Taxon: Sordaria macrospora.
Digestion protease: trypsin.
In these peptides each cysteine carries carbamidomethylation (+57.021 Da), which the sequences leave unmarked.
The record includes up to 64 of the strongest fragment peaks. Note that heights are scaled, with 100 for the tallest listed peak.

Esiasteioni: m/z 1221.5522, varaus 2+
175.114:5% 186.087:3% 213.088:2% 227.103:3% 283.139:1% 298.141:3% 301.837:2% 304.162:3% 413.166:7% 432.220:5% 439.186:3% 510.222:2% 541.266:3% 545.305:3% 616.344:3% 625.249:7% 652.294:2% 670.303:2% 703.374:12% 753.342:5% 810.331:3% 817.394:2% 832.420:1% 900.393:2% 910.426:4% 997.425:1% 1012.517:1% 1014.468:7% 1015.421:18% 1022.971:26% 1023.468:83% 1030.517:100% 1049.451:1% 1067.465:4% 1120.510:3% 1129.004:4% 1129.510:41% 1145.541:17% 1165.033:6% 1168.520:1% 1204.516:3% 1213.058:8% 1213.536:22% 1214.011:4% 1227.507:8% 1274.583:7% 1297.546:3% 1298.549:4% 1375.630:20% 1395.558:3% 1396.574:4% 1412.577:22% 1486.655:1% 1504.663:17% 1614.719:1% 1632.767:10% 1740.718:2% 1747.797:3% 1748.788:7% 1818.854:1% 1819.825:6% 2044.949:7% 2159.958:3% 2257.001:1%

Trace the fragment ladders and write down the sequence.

The precursor ion at m/z 1221.5522 carries charge 2+, so its neutral mass is 2441.090 Da.

From a start of water plus a proton (19.018), the y ions read from the C-terminal end:
y2 304.162: +285.144 = maybe E + R, or V + W; order not shown
y3 432.220: +128.058 = Q
y4 545.305: +113.085 = L/I
y5 616.344: +71.039 = A
y6 703.374: +87.030 = S
y7 832.420: +129.046 = E
y9 1030.517: +198.097 = maybe P + T; order not shown
y10 1145.541: +115.024 = D
y11 1274.583: +129.042 = E
y12 1375.630: +101.047 = T
y13 1504.663: +129.033 = E
y14 1632.767: +128.104 = K
y15 1747.797: +115.030 = D
y16 1818.854: +71.057 = A
y18 2044.949: +226.095 = maybe E + P; order not shown
y19 2159.958: +115.009 = D
y20 2257.001: +97.043 = P
Delta (MH+ - last y): 185.10 = maybe A + N, or G + Q; order not shown

b ladder, starting at 1.007 for a proton, read from the N-terminus:
b2 186.087: +185.080 = maybe A + N, or G + Q; order not shown
b3 283.139: +97.052 = P
b(n) 810.331: +527.192 = a stretch that the mass alone does not identify
b(n) 1067.465: +257.134 = maybe A + W, or E + K, or R + T; order not shown
b(n) 1168.520: +101.055 = T
b(n) 1297.546: +129.026 = E
b(n) 1412.577: +115.031 = D

Putting the steps together: [185.080 Da]PD[226.095 Da]ADKETED[198.097 Da]ESALQ[285.144 Da]. This is not a full sequence. I and L are not distinguished.

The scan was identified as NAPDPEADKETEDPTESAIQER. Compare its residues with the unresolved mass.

NA accounts for the 185.080 gap (calc. 185.080).
PE accounts for the 226.095 gap (calc. 226.095).
PT accounts for the 198.097 gap (calc. 198.100).
ER accounts for the 285.144 gap (calc. 285.144).
Its calculated mass is 2441.083 Da, and the precursor gives 2441.090.

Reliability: 99%
Fragment assignments: 304.162 y_2 +ER, 432.220 y_3 +Q, 545.305 y_4 +I, 616.344 y_5 +A, 703.374 y_6 +S, 832.420 y_7 +E, 1030.517 y_9 +PT, 1145.541 y_10 +D, 1274.583 y_11 +E, 1375.630 y_12 +T, 1504.663 y_13 +E, 1632.767 y_14 +K, 1747.797 y_15 +D, 1818.854 y_16 +A, 2044.949 y_18 +PE, 1022.971 y_18++, 2159.958 y_19 +D, 2257.001 y_20 +P, 1129.004 y_20++, 186.087 b_2 +NA, 283.139 b_3 +P, 810.331 b_8, 1067.465 b_10 +KE, 1168.520 b_11 +T, 1297.546 b_12 +E, 1412.577 b_13 +D, 1012.517 y_9-H2O, 1486.655 y_13-H2O, 1014.468 y_18-NH3++, 1120.510 y_20-NH3++, 1049.451 b_10-H2O, 1395.558 b_13-NH3, 997.425 b_19-NH3++, 1213.058 precursor-NH3++, 213.088 internal PD, 227.103 internal PE, 298.141 internal PEA, 413.166 internal DPEA, 439.186 internal PDPE, 510.222 internal PDPEA, 541.266 internal PEADK, 625.249 internal PDPEAD, 670.303 internal PEADKE, 1298.549 b_12 isotope